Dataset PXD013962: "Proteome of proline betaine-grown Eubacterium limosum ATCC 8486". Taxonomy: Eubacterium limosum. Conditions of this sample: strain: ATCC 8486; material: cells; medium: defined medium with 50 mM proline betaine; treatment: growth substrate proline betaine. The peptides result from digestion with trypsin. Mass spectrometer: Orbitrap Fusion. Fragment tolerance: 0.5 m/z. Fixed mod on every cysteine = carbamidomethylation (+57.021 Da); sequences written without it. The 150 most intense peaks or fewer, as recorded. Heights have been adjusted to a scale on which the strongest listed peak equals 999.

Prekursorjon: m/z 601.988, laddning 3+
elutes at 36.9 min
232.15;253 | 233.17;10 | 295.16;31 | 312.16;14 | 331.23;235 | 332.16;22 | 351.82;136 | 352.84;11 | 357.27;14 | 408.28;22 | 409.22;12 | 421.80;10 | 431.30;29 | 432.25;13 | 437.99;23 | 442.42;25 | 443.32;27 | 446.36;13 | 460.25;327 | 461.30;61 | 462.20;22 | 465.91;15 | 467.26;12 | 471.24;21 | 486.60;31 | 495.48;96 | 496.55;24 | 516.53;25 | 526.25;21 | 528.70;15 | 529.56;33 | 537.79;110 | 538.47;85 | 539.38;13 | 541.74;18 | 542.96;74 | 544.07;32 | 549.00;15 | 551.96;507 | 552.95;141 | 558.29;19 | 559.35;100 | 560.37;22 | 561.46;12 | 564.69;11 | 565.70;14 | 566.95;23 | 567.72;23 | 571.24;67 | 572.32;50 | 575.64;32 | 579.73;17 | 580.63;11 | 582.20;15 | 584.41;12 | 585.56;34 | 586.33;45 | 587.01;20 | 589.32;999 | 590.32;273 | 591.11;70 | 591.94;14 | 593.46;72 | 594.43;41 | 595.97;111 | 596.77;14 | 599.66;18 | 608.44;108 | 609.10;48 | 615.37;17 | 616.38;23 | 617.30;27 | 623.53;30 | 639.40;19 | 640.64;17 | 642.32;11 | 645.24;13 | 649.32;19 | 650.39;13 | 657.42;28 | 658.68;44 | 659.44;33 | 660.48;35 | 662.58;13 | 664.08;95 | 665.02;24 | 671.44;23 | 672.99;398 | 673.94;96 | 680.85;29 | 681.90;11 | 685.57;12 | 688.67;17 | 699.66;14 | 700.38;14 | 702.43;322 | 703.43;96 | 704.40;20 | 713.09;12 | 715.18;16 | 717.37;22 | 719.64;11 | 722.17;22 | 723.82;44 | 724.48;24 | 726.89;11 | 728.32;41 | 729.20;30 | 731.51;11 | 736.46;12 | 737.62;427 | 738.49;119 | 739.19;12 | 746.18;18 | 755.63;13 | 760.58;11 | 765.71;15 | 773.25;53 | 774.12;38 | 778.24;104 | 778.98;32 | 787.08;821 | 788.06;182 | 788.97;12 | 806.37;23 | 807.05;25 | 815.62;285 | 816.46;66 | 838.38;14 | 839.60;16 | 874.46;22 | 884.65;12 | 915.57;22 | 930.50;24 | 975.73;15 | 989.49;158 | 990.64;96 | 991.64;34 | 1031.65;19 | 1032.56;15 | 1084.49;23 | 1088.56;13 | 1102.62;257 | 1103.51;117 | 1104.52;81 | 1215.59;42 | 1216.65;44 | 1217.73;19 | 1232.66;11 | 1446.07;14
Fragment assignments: y2 +GR at 232.15; y3 +V at 331.23; y4 +E at 460.25; y5 +E at 589.32; y5++ at 295.16; y6 +I at 702.43; y6++ at 351.82; y7++ +L at 408.28; y8 +D at 930.50; y9++ +T at 516.53; y11++ +TL at 623.53; b5 at 559.35; b6 +T at 660.48; b8 +LT at 874.46; b9 +D at 989.49; b9++ at 495.48; b10 +L at 1102.62; b10++ at 551.96; b11++ +I at 608.44; b12++ +E at 672.99; b13++ +E at 737.62; b14++ +V at 787.08; b12-H2O++ at 664.08; b14-H2O++ or b14-NH3++ at 778.24; b15++ or y7 at 815.62; precursor-H2O+++ at 595.97; y4 M+1 at 461.30; b5 M+1 at 560.37; y5 M+1 at 590.32; y6 M+1 at 703.43; b9 M+1 at 990.64; b10 M+1 at 1103.51
Suggested sequence: KGEMITLTDLIEEVGR (confidence 99%)
Elemental formula: C77H134N20O27S | Monoisotopic mass: 1802.9448 Da | Explained intensity: 66% | Bonds covered: 10 of 15 | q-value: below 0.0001 | Order not fixed by the main ion series: K1-I5, G15-R16